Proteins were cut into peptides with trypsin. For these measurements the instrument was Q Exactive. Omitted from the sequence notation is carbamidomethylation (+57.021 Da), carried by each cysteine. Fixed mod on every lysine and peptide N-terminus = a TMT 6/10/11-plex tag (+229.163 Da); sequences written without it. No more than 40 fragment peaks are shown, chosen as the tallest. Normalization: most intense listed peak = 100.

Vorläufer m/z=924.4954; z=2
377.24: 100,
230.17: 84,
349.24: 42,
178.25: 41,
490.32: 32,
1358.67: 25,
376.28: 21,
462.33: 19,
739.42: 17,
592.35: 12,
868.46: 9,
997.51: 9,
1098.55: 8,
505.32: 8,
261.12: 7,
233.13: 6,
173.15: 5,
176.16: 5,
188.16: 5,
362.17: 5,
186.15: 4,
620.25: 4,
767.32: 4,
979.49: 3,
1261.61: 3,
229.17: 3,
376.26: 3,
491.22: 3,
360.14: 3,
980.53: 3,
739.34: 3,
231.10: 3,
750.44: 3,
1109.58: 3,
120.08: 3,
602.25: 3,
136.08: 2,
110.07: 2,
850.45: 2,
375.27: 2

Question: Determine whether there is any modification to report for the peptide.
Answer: No.

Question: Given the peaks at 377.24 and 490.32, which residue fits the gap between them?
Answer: The interval measures 113.08 and matches leucine or isoleucine (L/I), residue mass 113.08.

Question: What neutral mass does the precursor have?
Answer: Taking the proton mass 1.00728 off the m/z and then multiplying by 2 gives 1846.976 Da.

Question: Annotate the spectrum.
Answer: y1 (376.28), y2 (505.32), y3 (592.35), y4 (739.42), y5 (868.46), y6 (997.51), y7 (1098.55), y8 (1261.61), y9 (1358.67), b1 (377.24), b2 (490.32), b4 (750.44), b6 (980.53), b7 (1109.58), y5-H2O (850.45), y6-H2O (979.49), a1 (349.24), a2 (462.33), int(TE) (231.10), int(PY-CO) (233.13), int(PY) (261.12), int(TEE) (360.14), int(PYT) (362.17), int(PYTE) (491.22), int(PYTEE) (620.25), Imm-F (120.08), Imm-Y (136.08), tag ion (230.17)

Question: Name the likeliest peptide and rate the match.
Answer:
1. FIPYTEEFSEK: 0.99